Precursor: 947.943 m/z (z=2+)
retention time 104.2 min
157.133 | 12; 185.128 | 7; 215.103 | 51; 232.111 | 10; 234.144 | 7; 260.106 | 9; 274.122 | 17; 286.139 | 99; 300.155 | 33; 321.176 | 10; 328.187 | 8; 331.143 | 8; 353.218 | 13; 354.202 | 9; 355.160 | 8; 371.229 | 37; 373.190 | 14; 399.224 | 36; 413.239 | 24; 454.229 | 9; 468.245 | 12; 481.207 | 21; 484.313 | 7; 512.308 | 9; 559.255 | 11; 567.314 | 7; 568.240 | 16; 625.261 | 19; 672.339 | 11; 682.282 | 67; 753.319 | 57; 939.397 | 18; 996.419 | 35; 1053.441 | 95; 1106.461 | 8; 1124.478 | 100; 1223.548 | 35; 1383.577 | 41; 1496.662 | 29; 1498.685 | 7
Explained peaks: 1124.48 = y12 | 286.14 = b3 | 1053.44 = y11 | 682.28 = y7 | 753.32 = y8 | 215.10 = b2 | 1383.58 = y14 | 371.23 = a4 | 399.22 = b4 | 996.42 = y10 | 1223.55 = y13 | 300.16 = internal DAI | 1496.66 = y15 | 413.24 = internal DAIL | 481.21 = y4 | 625.26 = y6 | 939.40 = y9 | 274.12 = internal LC[+57.0215] | 568.24 = y5 | 373.19 = internal LC[+57.0215]V | 157.13 = internal AI-CO | 672.34 = b6 | 321.18 = y3 | 232.11 = internal C[+57.0215]V-CO | 512.31 = b5 | 260.11 = internal C[+57.0215]V | 1106.46 = y12-H2O | 331.14 = internal C[+57.0215]VA | 234.14 = y2 | 484.31 = a5 | 185.13 = internal AI
Top hit: VDAILC[+57.0215]VAGGWAGGSC[+57.0215]SSK - confident
PTMs: carbamidomethylation on C6 and carbamidomethylation on C16 | Chemical formula: C79H127N23O27S2 | Calculated monoisotopic mass: 1893.8713 Da | Protein: Dihydropteridine reductase (A0A8C4FEM5) | Residues: 74-92 | Species: Dicentrarchus labrax | Neutral mass: 1893.871 Da | Residues whose order the peaks leave open: V1-D2, S18-K19

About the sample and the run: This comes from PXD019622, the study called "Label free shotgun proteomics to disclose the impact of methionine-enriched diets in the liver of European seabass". The analysed material came from Dicentrarchus labrax. The sample: material: liver; time: 85 days of feeding. The peptides come from proteins digested with trypsin. The experiment used Q Exactive as its mass spectrometer.